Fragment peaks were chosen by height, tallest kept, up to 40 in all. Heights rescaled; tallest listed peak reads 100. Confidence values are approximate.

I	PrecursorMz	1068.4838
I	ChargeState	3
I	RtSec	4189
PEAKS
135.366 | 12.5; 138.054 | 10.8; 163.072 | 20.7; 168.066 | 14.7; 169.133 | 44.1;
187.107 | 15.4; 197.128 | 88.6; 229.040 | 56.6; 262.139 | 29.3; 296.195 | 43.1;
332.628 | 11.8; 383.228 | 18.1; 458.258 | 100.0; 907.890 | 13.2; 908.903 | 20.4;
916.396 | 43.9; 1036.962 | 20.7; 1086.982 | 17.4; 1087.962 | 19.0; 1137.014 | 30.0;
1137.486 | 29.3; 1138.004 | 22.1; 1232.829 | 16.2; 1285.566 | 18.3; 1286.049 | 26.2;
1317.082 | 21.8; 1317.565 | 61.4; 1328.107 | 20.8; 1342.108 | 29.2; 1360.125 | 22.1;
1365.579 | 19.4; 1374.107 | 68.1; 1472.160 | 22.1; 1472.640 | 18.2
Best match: KLESDVSAQM(+15.99)EYC(+57.02)RTPC(+57.02)TVSC(+57.02)NIPVVSG (60%)
Neutral mass: 3202.430 Da
Ions assigned: 163.072 -> y2 +SG; 262.139 -> y3 +V; 458.258 -> b4; 907.890 -> b15^2; 1086.982 -> b18^2 +PC(+57.02)T; 1317.082 -> b22^2; 1472.640 -> y26-H2O^2; 296.195 -> PVV internal; 383.228 -> PVVS internal

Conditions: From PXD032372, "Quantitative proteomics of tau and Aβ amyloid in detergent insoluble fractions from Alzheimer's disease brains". Sample origin: Homo sapiens. Experimental condition: material: frontal cortex; clinical group: Alzheimer's disease. Proteins were proteolysed with Lys-N. The fragmentation method was HCD, and the measurements were made on Orbitrap Eclipse.